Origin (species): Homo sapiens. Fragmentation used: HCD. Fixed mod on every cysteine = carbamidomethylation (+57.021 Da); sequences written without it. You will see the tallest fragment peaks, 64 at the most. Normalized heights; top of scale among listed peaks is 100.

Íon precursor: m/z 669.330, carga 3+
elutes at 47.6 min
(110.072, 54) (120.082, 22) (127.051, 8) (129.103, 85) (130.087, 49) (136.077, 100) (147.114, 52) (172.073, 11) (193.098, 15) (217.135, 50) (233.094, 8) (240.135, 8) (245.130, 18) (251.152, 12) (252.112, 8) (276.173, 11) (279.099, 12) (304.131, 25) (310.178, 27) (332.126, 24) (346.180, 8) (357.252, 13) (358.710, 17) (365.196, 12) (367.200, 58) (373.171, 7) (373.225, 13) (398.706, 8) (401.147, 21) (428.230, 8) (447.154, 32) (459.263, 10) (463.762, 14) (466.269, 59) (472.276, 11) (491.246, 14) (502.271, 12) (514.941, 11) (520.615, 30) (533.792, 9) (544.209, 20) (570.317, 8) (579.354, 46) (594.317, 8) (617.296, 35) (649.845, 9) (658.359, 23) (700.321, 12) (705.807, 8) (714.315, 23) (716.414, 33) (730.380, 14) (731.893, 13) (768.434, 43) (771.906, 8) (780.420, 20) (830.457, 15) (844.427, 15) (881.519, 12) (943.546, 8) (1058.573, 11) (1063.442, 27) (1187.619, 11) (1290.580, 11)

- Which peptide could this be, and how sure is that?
  [Gln->pyro-Glu]-QGYDPFKEDLNHLVGYK - high, 99%

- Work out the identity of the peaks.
  imm. Y 136.077; y1-H2O+ 129.103; y4+ 466.269; y3+ 367.200; imm. H 110.072; y1+ 147.114; internal PF-CO 217.135; y1-NH3+ 130.087; y5+ 579.354; internal PFKED 617.296; y6+ 716.414; b4+ 447.154; b9+ 1063.442; y2+ 310.178; a3+ 304.131; b3+ 332.126; y11++ 658.359; b12++ 714.315; imm. F 120.082; y13++ 780.420; b5+ 544.209; internal PF 245.130; y6++ 358.710; y7+ 830.457; internal PFKEDL 730.380; y8-NH3++ 463.762; internal PFK 373.225; y12++ 731.893; internal HL 251.152; internal YD 279.099; internal PFKE 502.271; internal LNH 365.196; y8++ 472.276; b11+ 1290.580; y10+ 1187.619; y9+ 1058.573; internal FK 276.173; y11-NH3++ 649.845; y8+ 943.546; b12-NH3++ 705.807; y13-NH3++ 771.906; internal NH 252.112; internal KED 373.171

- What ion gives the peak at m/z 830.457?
  The peak at m/z 830.457 comes from y7+, that is, the last 7 residues (NHLVGYK), charge 1+.

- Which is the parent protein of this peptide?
  Nucleotide triphosphate diphosphatase NUDT15 (NUDT15, Q9NV35), residues 144 to 160.

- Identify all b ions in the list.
  b3, b4, b5, b9, b11 and b12.